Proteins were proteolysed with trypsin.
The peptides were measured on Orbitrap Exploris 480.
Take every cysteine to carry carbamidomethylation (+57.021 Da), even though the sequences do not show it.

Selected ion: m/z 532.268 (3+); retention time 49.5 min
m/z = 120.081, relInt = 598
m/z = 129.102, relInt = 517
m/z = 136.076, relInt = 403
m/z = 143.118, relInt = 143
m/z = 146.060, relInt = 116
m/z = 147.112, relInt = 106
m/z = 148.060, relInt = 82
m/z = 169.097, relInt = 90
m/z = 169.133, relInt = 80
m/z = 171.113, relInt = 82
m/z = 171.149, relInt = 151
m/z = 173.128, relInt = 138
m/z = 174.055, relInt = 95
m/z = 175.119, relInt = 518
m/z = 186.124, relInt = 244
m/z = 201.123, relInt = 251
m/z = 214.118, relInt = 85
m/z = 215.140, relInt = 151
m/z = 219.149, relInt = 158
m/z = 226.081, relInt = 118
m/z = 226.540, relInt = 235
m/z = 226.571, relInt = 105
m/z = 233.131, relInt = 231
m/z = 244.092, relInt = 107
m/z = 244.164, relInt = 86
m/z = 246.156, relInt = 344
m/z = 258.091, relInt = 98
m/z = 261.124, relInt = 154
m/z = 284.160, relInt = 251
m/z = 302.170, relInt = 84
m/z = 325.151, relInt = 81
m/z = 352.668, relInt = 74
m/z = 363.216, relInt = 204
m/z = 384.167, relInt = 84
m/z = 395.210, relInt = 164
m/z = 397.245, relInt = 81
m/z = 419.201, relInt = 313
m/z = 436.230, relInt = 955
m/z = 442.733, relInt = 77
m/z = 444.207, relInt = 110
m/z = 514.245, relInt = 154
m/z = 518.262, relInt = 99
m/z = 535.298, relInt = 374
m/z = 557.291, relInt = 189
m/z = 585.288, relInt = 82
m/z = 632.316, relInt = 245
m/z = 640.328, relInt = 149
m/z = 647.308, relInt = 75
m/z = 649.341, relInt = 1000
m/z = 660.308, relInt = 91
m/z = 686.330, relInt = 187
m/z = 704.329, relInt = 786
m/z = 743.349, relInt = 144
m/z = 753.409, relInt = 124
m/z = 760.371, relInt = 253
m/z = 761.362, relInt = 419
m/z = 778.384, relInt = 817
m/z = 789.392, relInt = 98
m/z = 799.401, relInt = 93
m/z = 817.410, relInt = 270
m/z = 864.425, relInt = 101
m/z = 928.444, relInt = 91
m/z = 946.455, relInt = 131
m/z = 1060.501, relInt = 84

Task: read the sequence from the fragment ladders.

With m/z 532.268 and charge 3+, the precursor has a neutral mass of 1593.782 Da.

y ladder (C-terminus first), start = water + proton (19.018):
y1 175.119: +156.101 = R
y2 246.156: +71.037 = A
y3 436.230: +190.074 = W(+3.99)
y4 535.298: +99.068 = V
y5 649.341: +114.043 = N
y6 778.384: +129.043 = E
Final y -> MH+: 816.41 = an unassigned stretch

Here is the b series, read from the N-terminus and starting from a proton (1.007):
b2 261.124: +260.117 = a gap that may be L/I + M(+15.99), or P + Y (this step gives no order)
b4 518.262: +257.138 = a gap that may be E + K, or R + T (this step gives no order)
b5 647.308: +129.046 = E
b6 704.329: +57.021 = G
b7 817.410: +113.081 = L/I
b8 946.455: +129.045 = E
b9 1060.501: +114.046 = N

These steps get as far as (260.117 Da)(257.138 Da)EGLENVW[Trp->Kynurenin]AR, leaving the gaps open. Each L may be isoleucine.

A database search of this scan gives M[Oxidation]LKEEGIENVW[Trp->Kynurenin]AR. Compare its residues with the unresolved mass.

- M[Oxidation]L: calculated 260.119, observed 260.117
- KE: calculated 257.138, observed 257.138
The peptide's calculated mass is 1593.782 Da.

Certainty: fairly high
Fragment ions: {"143.118": "GI-CO internal", "171.113": "GI internal", "175.119": "y1", "186.124": "NV-CO internal", "214.118": "NV internal", "226.081": "EN-H2O internal", "233.131": "a2", "244.092": "EN internal", "246.156": "y2", "261.124": "b2", "352.668": "b6++", "419.201": "y3-NH3", "436.230": "y3", "444.207": "KEEG internal", "518.262": "b4", "535.298": "y4", "632.316": "y5-NH3", "640.328": "b6-CH4SO", "647.308": "b5", "649.341": "y5", "704.329": "b6", "753.409": "b7-CH4SO", "760.371": "y6-H2O", "761.362": "y6-NH3", "778.384": "y6", "799.401": "b7-H2O", "817.410": "b7", "928.444": "b8-H2O", "946.455": "b8", "1060.501": "b9"}